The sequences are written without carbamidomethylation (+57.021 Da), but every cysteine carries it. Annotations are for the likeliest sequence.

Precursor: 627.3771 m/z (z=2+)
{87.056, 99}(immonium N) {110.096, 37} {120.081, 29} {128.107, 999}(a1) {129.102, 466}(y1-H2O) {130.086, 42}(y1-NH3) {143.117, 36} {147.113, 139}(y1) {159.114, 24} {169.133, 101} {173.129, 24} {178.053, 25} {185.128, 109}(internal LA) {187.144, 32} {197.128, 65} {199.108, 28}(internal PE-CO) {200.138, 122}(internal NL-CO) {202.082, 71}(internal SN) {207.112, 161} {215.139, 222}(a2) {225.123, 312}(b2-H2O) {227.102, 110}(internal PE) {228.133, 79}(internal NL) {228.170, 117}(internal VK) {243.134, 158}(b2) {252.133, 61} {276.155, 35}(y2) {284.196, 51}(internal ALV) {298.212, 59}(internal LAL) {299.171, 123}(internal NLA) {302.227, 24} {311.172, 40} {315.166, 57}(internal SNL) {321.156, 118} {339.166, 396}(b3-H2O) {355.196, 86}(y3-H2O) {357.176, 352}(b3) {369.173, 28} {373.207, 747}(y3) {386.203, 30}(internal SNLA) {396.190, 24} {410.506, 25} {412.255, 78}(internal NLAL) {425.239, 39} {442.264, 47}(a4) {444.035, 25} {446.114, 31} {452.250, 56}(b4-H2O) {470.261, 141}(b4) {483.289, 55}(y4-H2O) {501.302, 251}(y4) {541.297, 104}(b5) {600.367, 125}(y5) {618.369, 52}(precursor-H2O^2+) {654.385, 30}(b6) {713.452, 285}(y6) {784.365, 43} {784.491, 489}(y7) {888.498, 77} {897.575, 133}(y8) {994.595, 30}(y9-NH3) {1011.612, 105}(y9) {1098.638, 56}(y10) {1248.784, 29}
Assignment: [+42.0106]-LSNLALVKPEK - 90%
Mods: acetylation on the N-terminus | Theoretical neutral mass: 1252.7391 Da | Precursor mass error: +0.4 ppm | Bonds covered: 10 of 10 | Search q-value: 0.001 | Taxon: Mus musculus | Precursor neutral mass: 1252.740 Da

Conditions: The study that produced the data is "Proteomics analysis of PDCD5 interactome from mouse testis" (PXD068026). The sample was taken from Mus musculus. Sample details: material: testis; genotype: wild type; extract: PDCD5 immunoprecipitate. Peptides were generated by digestion with trypsin. What were the spectra measured on? Q Exactive Plus. These are deconvoluted peaks, so an ion of higher charge, the precursor included, can appear at its 1+ m/z.